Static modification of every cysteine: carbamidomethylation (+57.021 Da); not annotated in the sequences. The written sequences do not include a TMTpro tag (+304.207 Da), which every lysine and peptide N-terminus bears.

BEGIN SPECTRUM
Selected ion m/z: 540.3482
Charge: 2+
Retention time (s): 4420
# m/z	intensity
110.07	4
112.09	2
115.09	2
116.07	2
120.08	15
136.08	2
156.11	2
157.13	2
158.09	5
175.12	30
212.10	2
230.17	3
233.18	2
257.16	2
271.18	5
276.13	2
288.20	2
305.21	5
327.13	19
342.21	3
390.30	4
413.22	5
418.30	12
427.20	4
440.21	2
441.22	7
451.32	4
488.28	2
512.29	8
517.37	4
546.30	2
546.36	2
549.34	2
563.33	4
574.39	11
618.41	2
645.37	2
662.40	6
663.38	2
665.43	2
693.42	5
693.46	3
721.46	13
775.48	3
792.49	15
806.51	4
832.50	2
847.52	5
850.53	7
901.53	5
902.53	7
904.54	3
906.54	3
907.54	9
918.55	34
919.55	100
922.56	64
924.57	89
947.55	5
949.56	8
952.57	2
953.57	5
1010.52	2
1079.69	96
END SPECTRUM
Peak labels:
y1 +R: 175.12
y2 +L: 288.20
y5 +GFA: 563.33
y6 +V: 662.40
b1 +L: 418.30
b2 +V: 517.37
b3 +G: 574.39
b4 +F: 721.46
b5 +A: 792.49
y1-NH3: 158.09
y2-NH3: 271.18
y3-NH3: 342.21
y5-NH3: 546.30
y6-NH3: 645.37
a1: 390.30
a4: 693.46
parent: 1079.69
imm(R-NH3): 112.09
imm(F): 120.08
tag ion: 305.21
Candidate sequences:
- LVGFALR (prob. 0.99)
PTMs: only the fixed ones; Mass error: -0.5 ppm; Matched intensity: 35%; Protein: H(+)/Cl(-) exchange transporter 3 (Clcn3, P51792); Protein's organism: Rattus norvegicus; Order not shown by the fragments: none

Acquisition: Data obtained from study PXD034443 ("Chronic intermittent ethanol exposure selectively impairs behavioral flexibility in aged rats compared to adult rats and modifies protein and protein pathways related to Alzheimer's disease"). Organism: Rattus norvegicus. Conditions of this sample: material: hippocampus; time: young adult (8 weeks old at start); tmt mix: ethanol gavage and water gavage rats; fraction: 23. Cleaved with trypsin. For these measurements the instrument was Q Exactive HF.